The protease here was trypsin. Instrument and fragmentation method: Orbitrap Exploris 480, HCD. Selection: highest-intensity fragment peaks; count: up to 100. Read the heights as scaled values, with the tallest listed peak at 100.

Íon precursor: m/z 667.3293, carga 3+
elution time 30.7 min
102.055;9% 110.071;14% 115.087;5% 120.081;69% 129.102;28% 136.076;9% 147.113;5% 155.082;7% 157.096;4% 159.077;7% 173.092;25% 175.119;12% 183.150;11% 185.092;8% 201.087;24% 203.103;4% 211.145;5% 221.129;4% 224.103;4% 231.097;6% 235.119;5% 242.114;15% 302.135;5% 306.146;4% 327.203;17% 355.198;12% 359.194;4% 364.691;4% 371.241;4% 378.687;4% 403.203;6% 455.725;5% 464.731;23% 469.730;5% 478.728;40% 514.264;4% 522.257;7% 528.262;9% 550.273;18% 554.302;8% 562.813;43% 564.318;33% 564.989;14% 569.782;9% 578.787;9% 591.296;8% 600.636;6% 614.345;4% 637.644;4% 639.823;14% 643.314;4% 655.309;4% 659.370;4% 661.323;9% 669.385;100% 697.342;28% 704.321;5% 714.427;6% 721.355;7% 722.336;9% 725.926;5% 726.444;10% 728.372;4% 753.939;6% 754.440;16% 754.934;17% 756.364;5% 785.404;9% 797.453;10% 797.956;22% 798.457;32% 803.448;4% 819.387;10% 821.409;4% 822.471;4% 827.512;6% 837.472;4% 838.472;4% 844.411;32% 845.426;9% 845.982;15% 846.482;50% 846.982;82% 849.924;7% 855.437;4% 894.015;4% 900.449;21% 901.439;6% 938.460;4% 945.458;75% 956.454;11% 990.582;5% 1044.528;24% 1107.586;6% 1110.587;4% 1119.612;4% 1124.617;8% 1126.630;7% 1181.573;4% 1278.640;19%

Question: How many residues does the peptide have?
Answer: 17 residues in total.

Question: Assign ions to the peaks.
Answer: 175.12: y1 +R; 403.20: y4 +NGG; 550.27: y5 +F; 697.34: y6 +F; 844.41: y7 +F; 945.46: y8 +T; 1044.53: y9 +V; 591.30: y10(2+) +H; 1278.64: y11 +P; 639.82: y11(2+); 721.36: y12(2+) +Y; 785.40: y13(2+) +K; 849.92: y14(2+) +E; 900.45: y15(2+) +T; 600.64: y15(3+); 201.09: b2 +AE; 302.14: b3 +T; 722.34: b6 +EKY; 819.39: b7 +P; 956.45: b8 +H; 478.73: b8(2+); 528.26: b9(2+) +V; 578.79: b10(2+) +T; 704.32: b6-18; 569.78: b10-18(2+); 643.31: b11-18(2+); 173.09: a2; 661.32: prec-18(3+); 203.10: internal ET-28; 231.10: internal ET; 235.12: internal PH; 359.19: internal TEK; 522.26: internal TEKY; 102.06: immonium E; 110.07: immonium H; 120.08: immonium F; 136.08: immonium Y

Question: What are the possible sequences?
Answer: AETEKYPHVTFFFNGGR 0.99